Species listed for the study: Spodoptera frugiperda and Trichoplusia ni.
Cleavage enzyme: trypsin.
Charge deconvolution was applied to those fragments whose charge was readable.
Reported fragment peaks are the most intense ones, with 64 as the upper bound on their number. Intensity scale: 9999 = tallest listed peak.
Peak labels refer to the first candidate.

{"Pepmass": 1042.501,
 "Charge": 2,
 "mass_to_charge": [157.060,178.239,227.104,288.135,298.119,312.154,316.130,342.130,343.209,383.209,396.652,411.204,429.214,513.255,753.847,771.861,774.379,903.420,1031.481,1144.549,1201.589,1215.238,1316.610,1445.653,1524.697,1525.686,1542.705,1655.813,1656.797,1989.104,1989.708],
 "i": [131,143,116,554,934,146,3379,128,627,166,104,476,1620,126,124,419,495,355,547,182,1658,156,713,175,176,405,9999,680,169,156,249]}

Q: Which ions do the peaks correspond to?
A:
ion	m/z
y3	343.209
y7	774.379
y8	903.420
y9	1031.481
y10	1144.549
y11	1201.589
y12	1316.610
y13	1445.653
y14	1542.705
y14^2+	771.861
b2	316.130
b3	429.214
y14-H2O	1524.697
y14-NH3	1525.686
b2-H2O	298.119
b3-H2O	411.204
a2	288.135
int PE	227.104
int PED	342.130

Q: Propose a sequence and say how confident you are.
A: {"EWIIPEDGLQESTNEPAR": "confident"}

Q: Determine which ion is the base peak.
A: m/z 1542.705 corresponds to y14, i.e. the last 14 residues (PEDGLQESTNEPAR), charge 1+.

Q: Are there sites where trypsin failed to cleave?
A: The peptide contains none.

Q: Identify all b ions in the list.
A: b2 and b3.

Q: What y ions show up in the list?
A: y3, y7, y8, y9, y10, y11, y12, y13 and y14.